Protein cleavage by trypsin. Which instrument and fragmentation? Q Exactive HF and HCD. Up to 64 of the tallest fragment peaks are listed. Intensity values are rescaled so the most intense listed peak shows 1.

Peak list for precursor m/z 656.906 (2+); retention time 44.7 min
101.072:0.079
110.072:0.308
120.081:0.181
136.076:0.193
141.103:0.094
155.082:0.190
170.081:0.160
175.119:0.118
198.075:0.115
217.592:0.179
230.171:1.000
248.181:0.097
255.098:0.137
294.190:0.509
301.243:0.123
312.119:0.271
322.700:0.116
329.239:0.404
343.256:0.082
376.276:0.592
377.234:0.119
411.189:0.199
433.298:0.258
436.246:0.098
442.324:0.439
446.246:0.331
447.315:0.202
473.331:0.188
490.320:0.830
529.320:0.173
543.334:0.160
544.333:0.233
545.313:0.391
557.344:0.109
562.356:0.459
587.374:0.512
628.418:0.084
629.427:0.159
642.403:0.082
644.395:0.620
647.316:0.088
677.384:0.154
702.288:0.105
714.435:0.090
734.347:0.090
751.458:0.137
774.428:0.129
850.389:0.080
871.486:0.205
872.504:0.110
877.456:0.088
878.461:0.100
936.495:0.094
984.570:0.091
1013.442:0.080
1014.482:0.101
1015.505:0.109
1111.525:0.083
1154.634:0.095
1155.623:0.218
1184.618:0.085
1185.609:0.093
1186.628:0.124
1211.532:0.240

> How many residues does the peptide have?
7 amino acid residues.

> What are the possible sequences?
* [+229.1629]-VLPPN[+0.9840]WK[+229.1629] | 99%

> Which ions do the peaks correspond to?
* 230.171 = intact tag
* 301.243 = a1
* 329.239 = b1
* 376.276 = y1
* 436.246 = y5^2
* 442.324 = b2
* 562.356 = y2
* 677.384 = y3
* 751.458 = b5
* 774.428 = y4
* 871.486 = y5
* 984.570 = y6

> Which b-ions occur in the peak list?
b1, b2 and b5.